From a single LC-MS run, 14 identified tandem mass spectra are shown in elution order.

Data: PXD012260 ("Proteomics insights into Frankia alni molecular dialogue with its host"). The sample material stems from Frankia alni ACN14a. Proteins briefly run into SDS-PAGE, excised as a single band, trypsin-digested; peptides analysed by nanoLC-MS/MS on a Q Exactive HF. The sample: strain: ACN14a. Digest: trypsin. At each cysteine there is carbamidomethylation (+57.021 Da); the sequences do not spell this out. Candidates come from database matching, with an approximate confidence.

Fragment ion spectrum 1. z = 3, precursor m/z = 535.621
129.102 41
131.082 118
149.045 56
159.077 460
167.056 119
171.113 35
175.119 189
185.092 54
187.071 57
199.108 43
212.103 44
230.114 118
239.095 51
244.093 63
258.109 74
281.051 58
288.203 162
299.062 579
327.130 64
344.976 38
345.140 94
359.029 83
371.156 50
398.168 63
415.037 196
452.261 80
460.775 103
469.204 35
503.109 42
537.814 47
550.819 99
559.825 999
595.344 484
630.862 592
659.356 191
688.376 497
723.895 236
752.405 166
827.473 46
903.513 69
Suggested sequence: TGADAAPTPARPAPGVR (0.99)
Modified residues: none
Formula: C68H113N23O22
Calculated mass: 1603.8431 Da
Share of listed intensity explained: 72%
Residues whose order the peaks leave open: P7-T8, P9-V16
Peak labels: 175.119 -> y1 | 460.775 -> y9²⁺ | 559.825 -> y11²⁺ | 595.344 -> y12²⁺ | 630.862 -> y13²⁺ | 688.376 -> y14²⁺ | 723.895 -> y15²⁺ | 752.405 -> y16²⁺ | 159.077 -> b2 | 230.114 -> b3 | 345.140 -> b4 | 903.513 -> y9-NH3 | 452.261 -> y9-NH3²⁺ | 550.819 -> y11-H2O²⁺ | 212.103 -> b3-H2O | 327.130 -> b4-H2O | 398.168 -> b5-H2O | 469.204 -> b6-H2O | 131.082 -> a2 | 171.113 -> internal-PT-CO | 187.071 -> internal-AD | 199.108 -> internal-PT | 244.093 -> internal-GAD | 258.109 -> internal-ADA

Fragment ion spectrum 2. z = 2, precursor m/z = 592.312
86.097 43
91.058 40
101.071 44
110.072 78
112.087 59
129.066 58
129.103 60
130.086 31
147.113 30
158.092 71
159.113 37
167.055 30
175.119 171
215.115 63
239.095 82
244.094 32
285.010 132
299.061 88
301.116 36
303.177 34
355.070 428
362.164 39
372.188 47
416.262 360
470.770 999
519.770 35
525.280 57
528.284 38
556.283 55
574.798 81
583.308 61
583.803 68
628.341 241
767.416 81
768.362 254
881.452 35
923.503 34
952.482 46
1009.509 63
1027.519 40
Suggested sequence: GADGVRPDLAGR (0.99)
Modified residues: none
Formula: C48H82N18O17
Calculated mass: 1182.6105 Da
Share of listed intensity explained: 70%
Residues whose order the peaks leave open: G1-A2, V5-R6, P7-D8
Peak labels: 175.119 -> y1 | 303.177 -> y3 | 416.262 -> y4 | 628.341 -> y6 | 470.770 -> y9²⁺ | 528.284 -> y10²⁺ | 129.066 -> b2 | 244.094 -> b3 | 301.116 -> b4 | 556.283 -> b6 | 768.362 -> b8 | 881.452 -> b9 | 952.482 -> b10 | 1009.509 -> b11 | 158.092 -> y1-NH3 | 215.115 -> y2-NH3 | 767.416 -> y7-NH3 | 923.503 -> y9-NH3 | 519.770 -> y10-NH3²⁺ | 101.071 -> a2 | 583.308 -> parent-H2O²⁺ | 583.803 -> parent-NH3²⁺ | 86.097 -> immonium L/I | 112.087 -> immonium R-NH3

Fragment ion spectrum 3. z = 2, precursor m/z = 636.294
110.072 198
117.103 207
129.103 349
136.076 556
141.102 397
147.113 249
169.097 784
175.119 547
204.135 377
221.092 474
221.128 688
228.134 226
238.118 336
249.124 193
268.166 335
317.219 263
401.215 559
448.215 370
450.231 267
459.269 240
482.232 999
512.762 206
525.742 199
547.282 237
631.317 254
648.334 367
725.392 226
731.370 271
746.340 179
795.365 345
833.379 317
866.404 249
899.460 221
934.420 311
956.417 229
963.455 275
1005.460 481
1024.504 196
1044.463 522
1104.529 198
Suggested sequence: YGSPAM[Oxidation]TVTGDR via the M+1 peak (0.90)
Modified residues: oxidation on M6
Formula: C52H83N15O20S
Calculated mass: 1269.5660 Da
Share of listed intensity explained: 39%
Residues whose order the peaks leave open: Y1-G2, T9-D11
Peak labels: 175.119 -> y1 | 448.215 -> y4 | 547.282 -> y5 | 648.334 -> y6 | 795.365 -> y7 | 866.404 -> y8 | 963.455 -> y9 | 482.232 -> y9²⁺ | 525.742 -> y10²⁺ | 221.092 -> b2 | 731.370 -> y7-CH4SO | 899.460 -> y9-CH4SO | 450.231 -> y9-CH4SO²⁺ | 136.076 -> immonium Y

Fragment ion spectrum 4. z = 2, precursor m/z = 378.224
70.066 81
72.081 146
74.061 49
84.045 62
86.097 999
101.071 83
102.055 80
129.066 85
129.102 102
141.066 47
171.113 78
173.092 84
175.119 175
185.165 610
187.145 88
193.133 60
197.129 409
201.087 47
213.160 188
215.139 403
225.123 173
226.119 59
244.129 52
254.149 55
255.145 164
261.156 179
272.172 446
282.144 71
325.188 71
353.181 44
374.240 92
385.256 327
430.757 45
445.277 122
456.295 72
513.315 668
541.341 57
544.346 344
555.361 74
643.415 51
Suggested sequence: ELGALPR (0.99)
Modified residues: none
Formula: C33H58N10O10
Calculated mass: 754.4337 Da
Share of listed intensity explained: 57%
Residues whose order the peaks leave open: E1-L2
Peak labels: 175.119 -> y1 | 272.172 -> y2 | 385.256 -> y3 | 456.295 -> y4 | 513.315 -> y5 | 255.145 -> y2-NH3 | 225.123 -> b2-H2O | 282.144 -> b3-H2O | 353.181 -> b4-H2O | 102.055 -> a1 | 215.139 -> a2 | 101.071 -> internal-GA-CO | 129.066 -> internal-GA | 171.113 -> internal-LG | 70.066 -> immonium P | 84.045 -> immonium E-H2O | 86.097 -> immonium L/I

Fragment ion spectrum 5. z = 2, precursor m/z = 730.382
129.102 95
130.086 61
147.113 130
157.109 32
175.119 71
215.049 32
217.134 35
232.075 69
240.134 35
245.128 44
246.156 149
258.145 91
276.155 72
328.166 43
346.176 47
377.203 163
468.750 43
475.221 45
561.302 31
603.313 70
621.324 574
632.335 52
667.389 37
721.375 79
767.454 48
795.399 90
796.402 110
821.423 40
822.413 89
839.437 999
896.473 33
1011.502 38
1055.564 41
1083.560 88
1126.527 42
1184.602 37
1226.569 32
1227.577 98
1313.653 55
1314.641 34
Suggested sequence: RPSVQVGDPFTEK (0.99)
Modified residues: none
Formula: C64H102N18O21
Calculated mass: 1458.7467 Da
Share of listed intensity explained: 75%
Residues whose order the peaks leave open: R1-V6, G7-D8
Peak labels: 147.113 -> y1 | 276.155 -> y2 | 377.203 -> y3 | 621.324 -> y5 | 667.389 -> b6 | 839.437 -> b8 | 468.750 -> b9²⁺ | 1083.560 -> b10 | 1184.602 -> b11 | 1313.653 -> b12 | 129.102 -> y1-H2O | 130.086 -> y1-NH3 | 258.145 -> y2-H2O | 603.313 -> y5-H2O | 821.423 -> b8-H2O | 822.413 -> b8-NH3 | 1055.564 -> a10 | 721.375 -> parent-H2O²⁺ | 217.134 -> internal-PF-CO | 245.128 -> internal-PF | 328.166 -> internal-PFT-H2O | 346.176 -> internal-PFT | 475.221 -> internal-PFTE

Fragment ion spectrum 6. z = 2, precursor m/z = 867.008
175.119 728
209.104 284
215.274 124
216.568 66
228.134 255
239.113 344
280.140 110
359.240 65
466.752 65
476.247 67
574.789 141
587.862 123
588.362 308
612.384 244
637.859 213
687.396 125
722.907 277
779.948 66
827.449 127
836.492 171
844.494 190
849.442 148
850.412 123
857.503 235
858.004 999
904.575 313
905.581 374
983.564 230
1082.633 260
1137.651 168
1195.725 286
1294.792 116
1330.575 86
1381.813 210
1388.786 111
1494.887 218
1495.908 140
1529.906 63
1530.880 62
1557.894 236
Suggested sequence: HTLSVLVENKPGVLAR (0.99)
Modified residues: none
Formula: C77H133N23O22
Calculated mass: 1731.9996 Da
Share of listed intensity explained: 44%
Residues whose order the peaks leave open: H1-T2, E8-K10, P11-V13, L14-A15
Peak labels: 175.119 -> y1 | 359.240 -> y3 | 612.384 -> y6 | 983.564 -> y9 | 1082.633 -> y10 | 1195.725 -> y11 | 1294.792 -> y12 | 1381.813 -> y13 | 1494.887 -> y14 | 239.113 -> b2 | 779.948 -> b15²⁺ | 858.004 -> parent-H2O²⁺

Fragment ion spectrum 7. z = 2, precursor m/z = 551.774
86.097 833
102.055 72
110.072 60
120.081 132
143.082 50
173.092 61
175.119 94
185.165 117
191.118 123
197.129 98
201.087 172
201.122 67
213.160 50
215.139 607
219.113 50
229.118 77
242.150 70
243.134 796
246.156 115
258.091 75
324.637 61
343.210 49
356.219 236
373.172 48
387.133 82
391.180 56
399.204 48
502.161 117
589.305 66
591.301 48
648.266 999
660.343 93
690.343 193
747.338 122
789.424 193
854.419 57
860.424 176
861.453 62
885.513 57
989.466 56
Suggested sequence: IELVPCEDK (0.99)
Modified residues: only the fixed ones
Formula: C47H79N11O17S
Calculated mass: 1101.5376 Da
Share of listed intensity explained: 70%
Residues whose order the peaks leave open: P5-C6, E7-K9
Peak labels: 391.180 -> y3 | 648.266 -> y5 | 324.637 -> y5²⁺ | 747.338 -> y6 | 860.424 -> y7 | 989.466 -> y8 | 243.134 -> b2 | 356.219 -> b3 | 373.172 -> y3-H2O | 215.139 -> a2 | 185.165 -> internal-LV-CO | 197.129 -> internal-VP | 213.160 -> internal-LV | 258.091 -> internal-PC | 387.133 -> internal-PCE | 502.161 -> internal-PCED | 86.097 -> immonium L/I | 102.055 -> immonium E

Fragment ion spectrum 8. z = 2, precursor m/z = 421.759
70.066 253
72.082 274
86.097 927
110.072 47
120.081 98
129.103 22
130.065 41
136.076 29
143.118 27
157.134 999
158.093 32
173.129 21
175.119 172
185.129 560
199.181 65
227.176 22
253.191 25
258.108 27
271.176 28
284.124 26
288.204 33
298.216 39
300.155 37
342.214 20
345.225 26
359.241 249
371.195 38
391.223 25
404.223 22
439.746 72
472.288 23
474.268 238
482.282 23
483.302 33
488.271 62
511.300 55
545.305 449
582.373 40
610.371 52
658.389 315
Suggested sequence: ALLADAIR (0.99)
Modified residues: none
Formula: C37H67N11O11
Calculated mass: 841.5022 Da
Share of listed intensity explained: 77%
Residues whose order the peaks leave open: A1-L2
Peak labels: 175.119 -> y1 | 288.204 -> y2 | 359.241 -> y3 | 474.268 -> y4 | 545.305 -> y5 | 658.389 -> y6 | 185.129 -> b2 | 298.216 -> b3 | 158.093 -> y1-NH3 | 271.176 -> y2-NH3 | 342.214 -> y3-NH3 | 157.134 -> a2 | 199.181 -> internal-LL-CO | 227.176 -> internal-LL | 258.108 -> internal-ADA | 300.155 -> internal-LAD | 371.195 -> internal-LADA | 86.097 -> immonium L/I

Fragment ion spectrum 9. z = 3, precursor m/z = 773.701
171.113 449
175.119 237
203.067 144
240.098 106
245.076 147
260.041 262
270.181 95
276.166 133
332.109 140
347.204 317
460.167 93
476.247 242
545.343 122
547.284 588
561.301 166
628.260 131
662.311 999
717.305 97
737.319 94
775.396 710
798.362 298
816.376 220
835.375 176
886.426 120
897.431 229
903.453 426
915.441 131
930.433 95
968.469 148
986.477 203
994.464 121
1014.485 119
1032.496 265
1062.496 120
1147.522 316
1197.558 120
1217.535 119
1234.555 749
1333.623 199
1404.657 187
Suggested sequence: AVVDEGSGTVAVSDEQLDAEATR (0.99)
Modified residues: none
Formula: C94H155N27O41
Calculated mass: 2318.0874 Da
Share of listed intensity explained: 83%
Residues whose order the peaks leave open: A1-V2, D4-T9
Peak labels: 175.119 -> y1 | 276.166 -> y2 | 347.204 -> y3 | 476.247 -> y4 | 547.284 -> y5 | 662.311 -> y6 | 775.396 -> y7 | 903.453 -> y8 | 1032.496 -> y9 | 1147.522 -> y10 | 1234.555 -> y11 | 1333.623 -> y12 | 1404.657 -> y13 | 171.113 -> b2 | 270.181 -> b3 | 816.376 -> b9 | 915.441 -> b10 | 986.477 -> b11 | 886.426 -> y8-NH3 | 1014.485 -> y9-H2O | 1217.535 -> y11-NH3 | 798.362 -> b9-H2O | 897.431 -> b10-H2O | 968.469 -> b11-H2O | 203.067 -> internal-SD | 245.076 -> internal-DE | 332.109 -> internal-SDE | 460.167 -> internal-SDEQ

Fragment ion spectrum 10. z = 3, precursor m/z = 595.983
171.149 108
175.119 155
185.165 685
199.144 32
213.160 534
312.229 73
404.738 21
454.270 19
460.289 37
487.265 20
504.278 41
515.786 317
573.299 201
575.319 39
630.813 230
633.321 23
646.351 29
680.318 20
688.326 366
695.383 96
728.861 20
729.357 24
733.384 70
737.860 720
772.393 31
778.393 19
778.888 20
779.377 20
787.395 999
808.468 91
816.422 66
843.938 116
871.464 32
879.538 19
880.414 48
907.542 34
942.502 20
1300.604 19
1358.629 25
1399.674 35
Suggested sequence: VLVVDDDAAVRESLER (0.99)
Modified residues: none
Formula: C75H128N22O28
Calculated mass: 1784.9268 Da
Share of listed intensity explained: 89%
Residues whose order the peaks leave open: A8-R11, S13-E15
Peak labels: 175.119 -> y1 | 504.278 -> y4 | 633.321 -> y5 | 515.786 -> y9²⁺ | 573.299 -> y10²⁺ | 630.813 -> y11²⁺ | 688.326 -> y12²⁺ | 737.860 -> y13²⁺ | 787.395 -> y14²⁺ | 843.938 -> y15²⁺ | 213.160 -> b2 | 312.229 -> b3 | 772.393 -> y6-NH3 | 871.464 -> y7-NH3 | 942.502 -> y8-NH3 | 1358.629 -> y12-NH3 | 728.861 -> y13-H2O²⁺ | 778.393 -> y14-H2O²⁺ | 778.888 -> y14-NH3²⁺ | 733.384 -> b14-NH3²⁺ | 185.165 -> a2 | 171.149 -> internal-VV-CO | 199.144 -> internal-VV | 729.357 -> y13-H2O²⁺ 13C
Further peaks fit a co-eluting peptide: VLRPGGDLVM[Oxidation]SADALTR [z=3] - 460.289 -> y4 | 575.319 -> y5 | 646.351 -> y6 | 695.383 -> b7 | 808.468 -> b8 | 880.414 -> y8 | 907.542 -> b9

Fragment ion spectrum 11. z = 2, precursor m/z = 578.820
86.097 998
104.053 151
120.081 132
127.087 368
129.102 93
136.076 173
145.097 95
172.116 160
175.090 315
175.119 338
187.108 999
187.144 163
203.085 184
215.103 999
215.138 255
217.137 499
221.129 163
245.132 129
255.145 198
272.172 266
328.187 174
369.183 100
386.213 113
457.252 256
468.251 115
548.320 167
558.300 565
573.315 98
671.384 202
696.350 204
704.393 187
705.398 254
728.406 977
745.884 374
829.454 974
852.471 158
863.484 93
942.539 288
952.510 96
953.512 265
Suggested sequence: DVLTGLTANPR (0.99)
Modified residues: none
Formula: C49H85N15O17
Calculated mass: 1155.6248 Da
Share of listed intensity explained: 63%
Residues whose order the peaks leave open: D1-V2
Peak labels: 175.119 -> y1 | 272.172 -> y2 | 386.213 -> y3 | 457.252 -> y4 | 558.300 -> y5 | 671.384 -> y6 | 728.406 -> y7 | 829.454 -> y8 | 942.539 -> y9 | 215.103 -> b2 | 328.187 -> b3 | 255.145 -> y2-NH3 | 187.108 -> a2 | 187.144 -> internal-LT-CO | 215.138 -> internal-LT | 86.097 -> immonium L/I

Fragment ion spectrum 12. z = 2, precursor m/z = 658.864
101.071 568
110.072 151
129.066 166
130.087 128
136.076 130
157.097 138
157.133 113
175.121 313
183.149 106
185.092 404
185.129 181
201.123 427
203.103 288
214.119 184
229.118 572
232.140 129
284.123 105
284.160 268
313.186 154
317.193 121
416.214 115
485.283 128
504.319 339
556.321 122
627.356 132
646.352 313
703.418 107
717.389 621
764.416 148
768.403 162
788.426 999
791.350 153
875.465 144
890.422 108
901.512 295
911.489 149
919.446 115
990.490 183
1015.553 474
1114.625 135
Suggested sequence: TTVNLAASIEAAR (0.99)
Modified residues: none
Formula: C55H97N17O20
Calculated mass: 1315.7096 Da
Share of listed intensity explained: 55%
Residues whose order the peaks leave open: S8-E10
Peak labels: 175.121 -> y1 | 317.193 -> y3 | 646.352 -> y6 | 717.389 -> y7 | 788.426 -> y8 | 901.512 -> y9 | 1015.553 -> y10 | 1114.625 -> y11 | 203.103 -> b2 | 416.214 -> b4 | 185.092 -> b2-H2O | 284.160 -> b3-H2O | 157.133 -> internal-LA-CO | 185.129 -> internal-LA | 201.123 -> internal-TV | 214.119 -> internal-VN
Further peaks fit a co-eluting peptide: GAQPSPDAVELFHAAPGGVR [z=3] - 129.066 -> b2 | 485.283 -> y5 | 556.321 -> y6 | 627.356 -> y7 | 764.416 -> y8 | 911.489 -> y9

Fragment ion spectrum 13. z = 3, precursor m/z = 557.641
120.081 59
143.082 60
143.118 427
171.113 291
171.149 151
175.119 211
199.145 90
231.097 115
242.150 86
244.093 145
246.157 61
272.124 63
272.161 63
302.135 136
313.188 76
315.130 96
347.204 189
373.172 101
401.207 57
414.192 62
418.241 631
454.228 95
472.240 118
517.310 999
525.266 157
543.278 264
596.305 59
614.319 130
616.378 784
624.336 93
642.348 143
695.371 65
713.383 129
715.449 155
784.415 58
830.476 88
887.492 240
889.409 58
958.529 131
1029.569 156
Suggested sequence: AVTEAAVAAGDVVVATAR (0.99)
Modified residues: none
Formula: C71H123N21O25
Calculated mass: 1669.8999 Da
Share of listed intensity explained: 95%
Residues whose order the peaks leave open: A1-V2
Peak labels: 175.119 -> y1 | 246.157 -> y2 | 347.204 -> y3 | 418.241 -> y4 | 517.310 -> y5 | 616.378 -> y6 | 715.449 -> y7 | 830.476 -> y8 | 887.492 -> y9 | 958.529 -> y10 | 1029.569 -> y11 | 171.113 -> b2 | 272.161 -> b3 | 401.207 -> b4 | 472.240 -> b5 | 543.278 -> b6 | 642.348 -> b7 | 713.383 -> b8 | 784.415 -> b9 | 454.228 -> b5-H2O | 525.266 -> b6-H2O | 624.336 -> b7-H2O | 695.371 -> b8-H2O | 143.118 -> a2 | 143.082 -> internal-AA | 171.149 -> internal-VV-CO | 199.145 -> internal-VV | 231.097 -> internal-TE | 242.150 -> internal-AAV | 244.093 -> internal-AGD | 272.124 -> internal-EAA | 302.135 -> internal-TEA | 313.188 -> internal-AAVA | 315.130 -> internal-AAGD | 373.172 -> internal-TEAA

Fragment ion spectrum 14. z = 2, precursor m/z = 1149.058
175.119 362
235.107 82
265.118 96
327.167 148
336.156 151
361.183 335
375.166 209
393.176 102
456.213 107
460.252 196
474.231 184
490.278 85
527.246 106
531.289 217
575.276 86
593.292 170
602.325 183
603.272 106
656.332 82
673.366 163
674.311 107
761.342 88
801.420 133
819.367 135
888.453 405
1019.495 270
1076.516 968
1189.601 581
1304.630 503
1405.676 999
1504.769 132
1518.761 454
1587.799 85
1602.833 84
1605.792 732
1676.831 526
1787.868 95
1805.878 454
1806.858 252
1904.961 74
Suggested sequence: FSGTVEASLTDLGMSQAAAVADR (0.99)
Modified residues: none
Formula: C96H157N27O36S
Calculated mass: 2296.1005 Da
Share of listed intensity explained: 83%
Residues whose order the peaks leave open: F1-S2, G3-T4, A21-D22
Peak labels: 175.119 -> y1 | 361.183 -> y3 | 460.252 -> y4 | 531.289 -> y5 | 602.325 -> y6 | 673.366 -> y7 | 801.420 -> y8 | 888.453 -> y9 | 1019.495 -> y10 | 1076.516 -> y11 | 1189.601 -> y12 | 1304.630 -> y13 | 1405.676 -> y14 | 1518.761 -> y15 | 1605.792 -> y16 | 1676.831 -> y17 | 1805.878 -> y18 | 235.107 -> b2 | 393.176 -> b4 | 656.332 -> y7-NH3 | 1787.868 -> y18-H2O | 375.166 -> b4-H2O | 474.231 -> b5-H2O | 603.272 -> b6-H2O | 674.311 -> b7-H2O | 761.342 -> b8-H2O